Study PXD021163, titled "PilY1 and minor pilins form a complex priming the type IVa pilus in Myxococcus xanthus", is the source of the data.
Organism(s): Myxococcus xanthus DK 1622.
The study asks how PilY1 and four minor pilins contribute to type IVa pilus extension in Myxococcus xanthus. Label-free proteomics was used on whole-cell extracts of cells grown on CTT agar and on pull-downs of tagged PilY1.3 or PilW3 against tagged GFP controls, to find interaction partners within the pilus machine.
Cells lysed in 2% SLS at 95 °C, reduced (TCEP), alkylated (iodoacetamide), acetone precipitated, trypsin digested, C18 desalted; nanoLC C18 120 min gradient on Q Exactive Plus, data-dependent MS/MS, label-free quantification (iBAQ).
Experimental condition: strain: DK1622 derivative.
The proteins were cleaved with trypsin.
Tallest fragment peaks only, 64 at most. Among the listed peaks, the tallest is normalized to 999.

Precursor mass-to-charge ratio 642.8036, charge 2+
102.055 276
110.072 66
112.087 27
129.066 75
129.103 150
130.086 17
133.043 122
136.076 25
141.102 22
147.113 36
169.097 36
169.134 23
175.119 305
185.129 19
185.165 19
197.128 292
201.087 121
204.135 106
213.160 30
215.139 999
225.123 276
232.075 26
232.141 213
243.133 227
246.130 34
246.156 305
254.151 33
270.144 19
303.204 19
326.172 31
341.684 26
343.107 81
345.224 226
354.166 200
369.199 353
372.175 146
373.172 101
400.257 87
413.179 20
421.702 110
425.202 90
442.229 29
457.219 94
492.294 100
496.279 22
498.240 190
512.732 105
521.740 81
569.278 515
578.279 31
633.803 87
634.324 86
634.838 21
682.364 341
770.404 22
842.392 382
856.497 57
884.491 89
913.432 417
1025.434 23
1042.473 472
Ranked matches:
- EIEAC(+57.02)LAEHGR - near certain
PTMs: carbamidomethylation on C5; Monoisotopic mass: 1283.5928 Da; Error: -0.1 ppm; Explained intensity: 74%; Backbone bonds with an ion: 10 of 10; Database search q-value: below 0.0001; From protein: Formiminoglutamate deiminase (hutF, Q1DDK2); Residues: 246-256; Stretches of unproven order: none
Assignments: 175.119 is y1 | 232.141 is y2 | 369.199 is y3 | 498.240 is y4 | 569.278 is y5 | 682.364 is y6 | 341.684 is y6 2+ | 842.392 is y7 | 421.702 is y7 2+ | 913.432 is y8 | 457.219 is y8 2+ | 1042.473 is y9 | 521.740 is y9 2+ | 578.279 is y10 2+ | 243.133 is b2 | 372.175 is b3 | 512.732 is y9-H2O 2+ | 225.123 is b2-H2O | 354.166 is b3-H2O | 425.202 is b4-H2O | 102.055 is a1 | 215.139 is a2 | 633.803 is precursor-H2O 2+ | 185.129 is LA internal | 201.087 is EA internal | 232.075 is AC(+57.02) internal | 110.072 is imm H | 112.087 is imm R-NH3 | 133.043 is imm C(cam)